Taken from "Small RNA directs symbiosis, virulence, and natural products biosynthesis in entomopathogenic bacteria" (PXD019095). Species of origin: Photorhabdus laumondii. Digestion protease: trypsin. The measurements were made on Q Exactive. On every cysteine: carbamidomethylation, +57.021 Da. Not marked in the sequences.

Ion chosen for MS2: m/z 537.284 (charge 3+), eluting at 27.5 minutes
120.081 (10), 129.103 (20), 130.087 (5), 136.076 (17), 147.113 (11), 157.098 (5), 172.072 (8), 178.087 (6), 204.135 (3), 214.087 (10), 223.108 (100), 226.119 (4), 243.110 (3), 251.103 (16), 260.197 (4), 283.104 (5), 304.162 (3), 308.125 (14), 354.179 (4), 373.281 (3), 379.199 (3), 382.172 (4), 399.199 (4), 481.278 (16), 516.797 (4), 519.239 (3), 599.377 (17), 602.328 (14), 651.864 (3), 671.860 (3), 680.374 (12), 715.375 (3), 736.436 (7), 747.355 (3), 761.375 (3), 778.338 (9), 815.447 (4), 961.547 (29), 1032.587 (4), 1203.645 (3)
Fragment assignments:
mz,ion
129.103,y1-H2O
130.087,y1-NH3
136.076,immonium Y
147.113,y1
157.098,int GV
172.072,int GN
223.108,a2
226.119,int PQ
243.110,int GNA
251.103,b2
260.197,y2
308.125,b3
373.281,y3
481.278,y8++
516.797,y9++
599.377,y5
602.328,y11++
651.864,y12++
671.860,y13-NH3++
680.374,y13++
736.436,y6
961.547,y8
1032.587,y9
1203.645,y11
Assignment: SYGVGNAPQHPELLK, high, 99%
Modifications: none | Molecular formula: C72H112N20O22 | Explained intensity: 81% | Bond coverage: 10 of 14 | Protein match: L-asparaginase 1 (ansA, A0A6L9JFG6) | Stretches of unproven order: S1-Y2, G5-N6, P8-Q9, P11-E12